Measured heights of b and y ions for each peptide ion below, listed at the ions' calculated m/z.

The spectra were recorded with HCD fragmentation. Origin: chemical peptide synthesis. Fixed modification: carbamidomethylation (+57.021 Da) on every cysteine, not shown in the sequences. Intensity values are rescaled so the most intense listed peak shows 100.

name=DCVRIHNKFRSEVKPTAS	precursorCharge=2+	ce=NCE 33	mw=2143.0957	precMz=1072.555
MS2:
276.065; 6% = b2
375.187; 12% = y4
503.282; 6% = y5
531.234; 10% = b4
771.883; 12% = b12(2+)
781.377; 4% = b6
807.442; 4% = y14(2+)
885.465; 33% = b14(2+)
895.420; 6% = b7
935.026; 5% = y16(2+)
984.515; 4% = b16(2+)
1015.042; 100% = y17(2+)
1020.034; 25% = b17(2+)

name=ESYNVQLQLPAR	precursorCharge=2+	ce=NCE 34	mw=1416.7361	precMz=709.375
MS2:
175.119; 14% = y1
217.082; 7% = b2
246.156; 3% = y2
343.209; 53% = y3
380.145; 2% = b3
456.293; 29% = y4
494.188; 5% = b4
584.352; 37% = y5
593.257; 6% = b5
697.436; 59% = y6
825.494; 100% = y7
924.562; 36% = y8
1038.605; 35% = y9
1201.669; 5% = y10

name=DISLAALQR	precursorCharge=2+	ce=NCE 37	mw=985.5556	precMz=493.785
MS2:
175.119; 21% = y1
229.118; 28% = b2
303.178; 6% = y2
316.150; 11% = b3
416.262; 11% = y3
429.234; 1% = b4
487.299; 29% = y4
558.336; 70% = y5
671.420; 23% = y6
758.452; 100% = y7

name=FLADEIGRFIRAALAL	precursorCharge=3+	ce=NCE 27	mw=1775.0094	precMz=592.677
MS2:
132.102; 9% = y1
203.139; 3% = y2
261.160; 13% = b2
332.197; 2% = b3
600.882; 2% = y11(2+)
665.404; 6% = y12(2+)
722.917; 11% = y13(2+)
730.904; 2% = b13(2+)
758.436; 100% = y14(2+)
787.446; 7% = b14(2+)
814.978; 14% = y15(2+)
822.965; 14% = b15(2+)

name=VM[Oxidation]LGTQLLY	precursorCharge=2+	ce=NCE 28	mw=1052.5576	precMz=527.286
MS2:
182.081; 100% = y1
295.165; 29% = y2
360.195; 5% = b3
518.264; 10% = b5
646.323; 70% = b6
759.407; 84% = b7
872.491; 22% = b8

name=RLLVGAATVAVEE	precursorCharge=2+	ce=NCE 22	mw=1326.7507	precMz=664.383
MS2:
148.060; 10% = y1
270.192; 1% = b2
277.103; 40% = y2
376.171; 16% = y3
383.277; 2% = b3
391.748; 3% = b8(2+)
441.282; 24% = b9(2+)
447.209; 14% = y4
476.801; 100% = b10(2+)
482.345; 5% = b4
526.335; 59% = b11(2+)
539.366; 1% = b5
546.277; 3% = y5
590.856; 18% = b12(2+)
610.404; 4% = b6
647.325; 2% = y6
681.441; 7% = b7
718.362; 1% = y7
782.488; 8% = b8
846.420; 1% = y9
881.557; 29% = b9
945.489; 1% = y10
952.594; 45% = b10
1051.662; 55% = b11
1180.705; 6% = b12

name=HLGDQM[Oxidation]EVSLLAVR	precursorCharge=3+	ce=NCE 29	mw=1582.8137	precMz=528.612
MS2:
175.119; 7% = y1
212.103; 1% = b4(2+)
229.658; 1% = y4(2+)
251.150; 5% = b2
274.187; 4% = y2
276.132; 4% = b5(2+)
286.200; 1% = y5(2+)
329.716; 1% = y6(2+)
345.224; 19% = y3
349.650; 24% = b6(2+)
414.171; 21% = b7(2+)
423.199; 8% = b4
458.309; 34% = y4
463.705; 2% = b8(2+)
507.221; 4% = b9(2+)
517.289; 1% = y9(2+)
551.257; 27% = b5
571.393; 18% = y5
620.306; 1% = b11(2+)
658.425; 100% = y6
667.343; 1% = y12(2+)
698.293; 18% = b6
757.493; 20% = y7
827.335; 37% = b7
886.536; 10% = y8
926.404; 5% = b8
1013.436; 4% = b9
1033.571; 1% = y9
1126.520; 3% = b10

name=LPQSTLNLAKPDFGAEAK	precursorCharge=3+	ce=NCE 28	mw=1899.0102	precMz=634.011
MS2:
147.113; 31% = y1
211.144; 38% = b2
218.150; 31% = y2
339.203; 10% = b3
369.177; 7% = y7(2+)
417.703; 22% = y8(2+)
426.235; 8% = b4
481.751; 12% = y9(2+)
622.320; 23% = y6
630.833; 15% = y12(2+)
687.375; 16% = y13(2+)
737.899; 23% = y14(2+)
754.409; 10% = b7
781.415; 84% = y15(2+)
834.399; 100% = y8
845.444; 86% = y16(2+)
893.970; 59% = y17(2+)
938.531; 18% = b9
962.494; 12% = y9
1146.615; 9% = y11